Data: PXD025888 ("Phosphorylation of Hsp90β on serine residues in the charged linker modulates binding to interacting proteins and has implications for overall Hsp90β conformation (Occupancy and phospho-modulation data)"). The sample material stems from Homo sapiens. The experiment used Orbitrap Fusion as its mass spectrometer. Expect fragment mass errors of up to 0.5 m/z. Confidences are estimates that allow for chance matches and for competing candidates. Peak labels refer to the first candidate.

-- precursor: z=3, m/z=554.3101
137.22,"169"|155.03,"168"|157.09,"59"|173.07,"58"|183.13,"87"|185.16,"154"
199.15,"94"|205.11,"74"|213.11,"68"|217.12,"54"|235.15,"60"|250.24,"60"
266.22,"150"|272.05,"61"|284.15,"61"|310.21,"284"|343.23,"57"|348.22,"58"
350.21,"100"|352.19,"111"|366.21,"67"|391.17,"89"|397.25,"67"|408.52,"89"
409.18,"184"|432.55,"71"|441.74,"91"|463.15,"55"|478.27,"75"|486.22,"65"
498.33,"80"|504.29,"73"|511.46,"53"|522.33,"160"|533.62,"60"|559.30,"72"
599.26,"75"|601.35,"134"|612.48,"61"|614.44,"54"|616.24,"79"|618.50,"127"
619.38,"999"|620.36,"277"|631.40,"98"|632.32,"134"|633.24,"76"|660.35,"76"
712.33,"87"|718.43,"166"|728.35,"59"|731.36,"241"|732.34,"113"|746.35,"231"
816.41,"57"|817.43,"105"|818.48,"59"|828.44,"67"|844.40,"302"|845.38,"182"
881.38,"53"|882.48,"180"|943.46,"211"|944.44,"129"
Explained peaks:
619.38  y5
844.40  b8
310.21  y5^2
620.36  y5+i
731.36  b7
943.46  b9
409.18  y3
845.38  b8+i
155.03  b2-H2O
718.43  y6
522.33  y4
185.16  y1
632.32  b6
601.35  y5-H2O
944.44  b9+i
732.34  b7+i
817.43  y7
391.17  y3-H2O
205.11  y3^2
366.21  b7^2
486.22  b5-H2O
818.48  y7+i
173.07  b2
Possible peptides:
1. DGPPHQVLVVPLHSR[Label:13C(6)15N(4)] (firm, 99%)
Formula: C68[13C]6H119N19[15N]4O20
Precursor error: +0.0 ppm
Protein: Pre-rRNA-processing protein TSR1 homolog (TSR1, Q2NL82)
Protein positions: 79-93
Precursor neutral mass: 1659.908 Da